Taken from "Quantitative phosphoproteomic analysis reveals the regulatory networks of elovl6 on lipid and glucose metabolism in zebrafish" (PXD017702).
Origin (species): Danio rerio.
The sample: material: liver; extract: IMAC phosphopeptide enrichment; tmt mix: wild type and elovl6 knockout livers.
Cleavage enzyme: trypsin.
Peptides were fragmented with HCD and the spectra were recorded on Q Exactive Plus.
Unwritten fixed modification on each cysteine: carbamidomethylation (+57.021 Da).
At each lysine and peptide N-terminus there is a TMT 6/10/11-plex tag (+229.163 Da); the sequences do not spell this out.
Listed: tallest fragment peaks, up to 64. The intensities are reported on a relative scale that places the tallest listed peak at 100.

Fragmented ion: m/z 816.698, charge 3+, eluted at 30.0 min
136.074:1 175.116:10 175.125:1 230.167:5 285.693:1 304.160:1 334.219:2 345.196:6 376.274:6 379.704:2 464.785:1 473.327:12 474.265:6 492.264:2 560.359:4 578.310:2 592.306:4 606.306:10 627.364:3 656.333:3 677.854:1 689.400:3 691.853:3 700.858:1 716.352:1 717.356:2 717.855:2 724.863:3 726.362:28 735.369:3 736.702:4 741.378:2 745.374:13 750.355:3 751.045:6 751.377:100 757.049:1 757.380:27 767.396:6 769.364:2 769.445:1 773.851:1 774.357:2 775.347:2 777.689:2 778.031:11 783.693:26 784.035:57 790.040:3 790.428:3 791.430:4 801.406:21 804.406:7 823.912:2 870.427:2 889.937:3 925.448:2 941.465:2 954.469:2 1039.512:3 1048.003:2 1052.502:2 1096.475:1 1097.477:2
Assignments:
mz,ion
175.116,y1
304.160,y2
474.265,y4
801.406,y7
345.196,b1
492.264,b2
606.306,b3
804.406,b5
870.427,y8-H3PO4
773.851,y14-H3PO4++
592.306,b9-H3PO4++
656.333,b10-H3PO4++
691.853,b11-H3PO4++
775.347,b12-H3PO4++
578.310,a3
784.035,prec-H3PO4+++
230.167,intact tag
774.357,y14-H3PO4++ isotope
Leading candidate: DFNPTPGS(ph)RQAS(ph)PTEAVER
Assignment confidence: high, 98%
Competing matches: none
Calculated mass: 2447.0722 Da; Intensity explained: 31%; Bonds covered: 8 of 18; Precursor neutral mass: 2447.072 Da